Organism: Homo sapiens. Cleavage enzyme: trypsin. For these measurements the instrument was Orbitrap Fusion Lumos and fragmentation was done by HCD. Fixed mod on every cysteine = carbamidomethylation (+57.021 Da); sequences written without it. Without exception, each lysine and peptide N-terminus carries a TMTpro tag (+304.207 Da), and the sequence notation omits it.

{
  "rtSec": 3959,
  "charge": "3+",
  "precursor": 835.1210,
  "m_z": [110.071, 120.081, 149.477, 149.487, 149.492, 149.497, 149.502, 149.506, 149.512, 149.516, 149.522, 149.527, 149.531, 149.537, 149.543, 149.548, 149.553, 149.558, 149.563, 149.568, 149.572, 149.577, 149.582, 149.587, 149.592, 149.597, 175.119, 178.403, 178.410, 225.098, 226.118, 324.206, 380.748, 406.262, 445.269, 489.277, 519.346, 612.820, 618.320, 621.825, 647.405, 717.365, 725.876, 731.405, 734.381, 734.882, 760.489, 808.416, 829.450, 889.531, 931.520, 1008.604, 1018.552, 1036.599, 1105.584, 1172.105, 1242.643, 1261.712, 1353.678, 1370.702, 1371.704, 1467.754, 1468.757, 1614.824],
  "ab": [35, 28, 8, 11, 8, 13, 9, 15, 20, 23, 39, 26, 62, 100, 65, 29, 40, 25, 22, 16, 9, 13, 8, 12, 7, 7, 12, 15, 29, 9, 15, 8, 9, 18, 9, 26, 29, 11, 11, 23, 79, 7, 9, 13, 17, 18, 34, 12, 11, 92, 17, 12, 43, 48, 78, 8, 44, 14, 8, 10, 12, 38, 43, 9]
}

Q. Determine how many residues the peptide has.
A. Peptide length = 19 residues.

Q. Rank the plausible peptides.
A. TIQIEFPQHSSSLLESLNR - 0.99

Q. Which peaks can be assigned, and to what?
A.
m/z 110.071: H immonium
m/z 120.081: F immonium
m/z 175.119: y1
m/z 225.098: HS internal
m/z 226.118: PQ internal
m/z 406.262: b1
m/z 489.277: y4
m/z 519.346: b2
m/z 612.820: y11-18^2
m/z 618.320: y5
m/z 621.825: y11^2
m/z 647.405: b3
m/z 731.405: y6
m/z 734.381: y13^2
m/z 734.882: y13^2 isotope
m/z 760.489: b4
m/z 829.450: parent-17^3
m/z 889.531: b5
m/z 931.520: y8
m/z 1008.604: a6
m/z 1018.552: y9
m/z 1036.599: b6
m/z 1105.584: y10
m/z 1242.643: y11
m/z 1261.712: b8
m/z 1353.678: y12-17
m/z 1370.702: y12
m/z 1371.704: y12 isotope
m/z 1467.754: y13
m/z 1468.757: y13 isotope
m/z 1614.824: y14

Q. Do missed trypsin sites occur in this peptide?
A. None present.

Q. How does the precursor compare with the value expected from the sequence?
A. Calc. m/z 835.1207, error +0.4 ppm.

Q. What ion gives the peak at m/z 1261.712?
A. m/z 1261.712 represents b8, namely the first 8 residues (TIQIEFPQ), charge 1+.